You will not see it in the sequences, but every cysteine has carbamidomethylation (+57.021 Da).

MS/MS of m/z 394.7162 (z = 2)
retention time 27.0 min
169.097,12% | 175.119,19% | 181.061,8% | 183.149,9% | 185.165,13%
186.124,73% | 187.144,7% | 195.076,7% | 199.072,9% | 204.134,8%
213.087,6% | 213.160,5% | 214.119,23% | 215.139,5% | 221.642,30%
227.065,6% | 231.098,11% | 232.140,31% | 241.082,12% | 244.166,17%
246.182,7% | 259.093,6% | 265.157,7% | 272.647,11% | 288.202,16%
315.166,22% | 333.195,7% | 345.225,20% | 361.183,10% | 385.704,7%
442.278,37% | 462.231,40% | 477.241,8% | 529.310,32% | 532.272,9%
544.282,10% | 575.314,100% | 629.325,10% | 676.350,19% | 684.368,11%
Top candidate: NVITGER [probable, 95%]
Formula: C32H57N11O12
Monoisotopic mass: 787.4188 Da
Mass error: -1.2 ppm
Protein match: Pyruvate carboxylase c-terminal domain (pycA, O67484)
Taxon: Aquifex aeolicus
Neutral mass: 787.418 Da
Cleavage: one end was not made by the enzyme
Order taken from the database: N1-V2, G5-E6
Fragment annotation: 575.314 y_5+, 186.124 a_2+, 462.231 y_4+, 214.119 b_2+, 175.119 y_1+, 361.183 y_3+

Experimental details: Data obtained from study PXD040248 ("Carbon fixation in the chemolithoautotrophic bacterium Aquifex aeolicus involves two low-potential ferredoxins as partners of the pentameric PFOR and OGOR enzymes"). The specimen is from Aquifex aeolicus. Sample conditions: strain: VF5; material: cells; medium: SME mineral medium with thiosulfate under H2/CO2; time: late exponential phase; extract: total protein extract (5% SDS), S-Trap digestion. The protease used was trypsin. The instrument in this experiment was Q Exactive; ions were fragmented by HCD.